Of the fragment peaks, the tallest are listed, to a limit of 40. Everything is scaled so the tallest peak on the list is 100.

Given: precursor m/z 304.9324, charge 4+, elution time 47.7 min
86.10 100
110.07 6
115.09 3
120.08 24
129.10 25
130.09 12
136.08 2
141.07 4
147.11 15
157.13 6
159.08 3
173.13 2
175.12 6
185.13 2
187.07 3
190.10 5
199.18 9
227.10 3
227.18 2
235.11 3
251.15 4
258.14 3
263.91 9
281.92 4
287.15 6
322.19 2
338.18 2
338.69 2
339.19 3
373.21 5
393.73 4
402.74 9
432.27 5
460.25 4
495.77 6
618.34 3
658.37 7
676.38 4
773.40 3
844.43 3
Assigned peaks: 147.11 -> y1 | 373.21 -> y3 | 402.74 -> y6²⁺ | 460.25 -> y7²⁺ | 495.77 -> y8²⁺ | 227.18 -> b2 | 129.10 -> y1-H2O | 130.09 -> y1-NH3 | 258.14 -> y2-H2O | 393.73 -> y6-H2O²⁺ | 199.18 -> a2 | 157.13 -> internal LA-CO | 159.08 -> internal AD-CO | 185.13 -> internal LA | 187.07 -> internal AD | 227.10 -> internal PE | 432.27 -> internal FRK | 86.10 -> immonium L/I | 120.08 -> immonium F
Candidate peptides:
  LLADFRKPEK - 99%
Precursor mass error: +2.4 ppm
Cleavages seen: 5 of 9
Residues the ladder does not order: F5-K7, P8-E9

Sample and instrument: Sample source (organism): Homo sapiens. Experimental condition: material: cell line; strain: OVCAR5. Proteolysis was carried out with trypsin. The technique used to fragment the peptides was HCD.